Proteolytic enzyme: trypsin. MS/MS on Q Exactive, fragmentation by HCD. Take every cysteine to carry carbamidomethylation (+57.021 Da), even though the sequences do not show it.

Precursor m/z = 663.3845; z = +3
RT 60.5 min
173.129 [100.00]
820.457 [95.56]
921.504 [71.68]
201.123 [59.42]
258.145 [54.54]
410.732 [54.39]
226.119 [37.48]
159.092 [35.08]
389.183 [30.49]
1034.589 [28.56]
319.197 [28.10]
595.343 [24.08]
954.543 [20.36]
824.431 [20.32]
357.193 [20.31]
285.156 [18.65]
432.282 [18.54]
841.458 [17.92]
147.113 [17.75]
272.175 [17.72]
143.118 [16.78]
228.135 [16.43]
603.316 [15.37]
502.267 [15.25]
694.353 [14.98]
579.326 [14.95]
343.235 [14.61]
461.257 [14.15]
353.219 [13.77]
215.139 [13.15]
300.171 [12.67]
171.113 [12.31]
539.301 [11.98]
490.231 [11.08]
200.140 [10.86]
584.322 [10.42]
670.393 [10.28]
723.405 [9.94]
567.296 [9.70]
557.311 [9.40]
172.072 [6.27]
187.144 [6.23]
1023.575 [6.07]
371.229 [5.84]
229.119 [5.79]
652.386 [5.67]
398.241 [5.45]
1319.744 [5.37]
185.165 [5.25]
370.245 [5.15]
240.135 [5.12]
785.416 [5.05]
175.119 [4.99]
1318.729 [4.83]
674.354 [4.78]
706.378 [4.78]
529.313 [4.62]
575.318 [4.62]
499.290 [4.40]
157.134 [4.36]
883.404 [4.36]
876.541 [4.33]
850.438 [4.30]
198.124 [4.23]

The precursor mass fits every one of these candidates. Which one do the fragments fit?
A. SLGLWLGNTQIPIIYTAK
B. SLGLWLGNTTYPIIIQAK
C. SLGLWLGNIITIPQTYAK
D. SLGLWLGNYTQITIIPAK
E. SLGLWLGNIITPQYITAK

E.

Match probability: 90%
Peak identities: y1 (147.11) | y3 (319.20) | y4 (432.28) | y5 (595.34) | y6 (723.41) | y7 (820.46) | y7++ (410.73) | y8 (921.50) | y8++ (461.26) | y9 (1034.59) | y12 (1318.73) | b2 (201.12) | b3 (258.15) | b4 (371.23) | b5 (557.31) | b6 (670.39) | b8 (841.46) | b9 (954.54) | y2-H2O (200.14) | y6-NH3 (706.38) | b3-H2O (240.14) | b4-H2O (353.22) | b5-H2O (539.30) | b6-H2O (652.39) | b8-NH3 (824.43) | a2 (173.13) | a4 (343.24) | a5 (529.31) | internal-LG-CO (143.12) | internal-LG (171.11) | internal-GN (172.07) | internal-IT-CO (187.14) | internal-PQ-CO (198.12) | internal-IT (215.14) | internal-PQ (226.12) | internal-NI (228.14) | internal-LW-CO (272.18) | internal-LGN (285.16) | internal-LW (300.17) | internal-GLW (357.19) | internal-PQY (389.18) | internal-LGNI (398.24) | internal-TPQY (490.23) | internal-PQYI (502.27) | internal-PQYIT (603.32) | internal-PQYITA (674.35) | imm. W (159.09)